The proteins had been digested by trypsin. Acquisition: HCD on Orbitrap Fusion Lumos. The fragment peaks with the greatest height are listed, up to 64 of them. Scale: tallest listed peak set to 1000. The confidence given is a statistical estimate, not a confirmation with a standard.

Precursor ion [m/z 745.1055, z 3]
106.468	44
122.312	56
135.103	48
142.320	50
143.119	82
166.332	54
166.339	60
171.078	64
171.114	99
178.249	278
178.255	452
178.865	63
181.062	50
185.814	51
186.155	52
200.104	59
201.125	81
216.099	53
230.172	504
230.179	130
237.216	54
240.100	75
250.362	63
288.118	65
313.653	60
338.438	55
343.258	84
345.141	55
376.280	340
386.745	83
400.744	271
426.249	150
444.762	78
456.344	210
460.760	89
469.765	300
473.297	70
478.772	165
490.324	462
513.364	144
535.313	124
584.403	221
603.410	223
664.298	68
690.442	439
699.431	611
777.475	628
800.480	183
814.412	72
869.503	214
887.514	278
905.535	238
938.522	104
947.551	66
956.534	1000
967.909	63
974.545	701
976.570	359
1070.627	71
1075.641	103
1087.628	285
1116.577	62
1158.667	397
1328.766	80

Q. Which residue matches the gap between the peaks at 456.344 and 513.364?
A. The match is glycine (G): gap 57.020, residue mass 57.021.

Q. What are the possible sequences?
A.
* [TMT6plex]-ILGADTSSLAVAQSSLNK[TMT6plex]	0.99

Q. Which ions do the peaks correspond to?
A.
376.280  y1
490.324  y2
603.410  y3
690.442  y4
777.475  y5
905.535  y6
976.570  y7
1075.641  y8
343.258  b1
456.344  b2
513.364  b3
584.403  b4
699.431  b5
800.480  b6
887.514  b7
974.545  b8
1087.628  b9
1158.667  b10
1328.766  b12
473.297  y2-NH3
444.762  y6-NH3²⁺
869.503  b7-H2O
956.534  b8-H2O
143.119  int LG-CO
171.114  int LG
200.104  int AQ
201.125  int SL
216.099  int QS
230.172  cleaved tag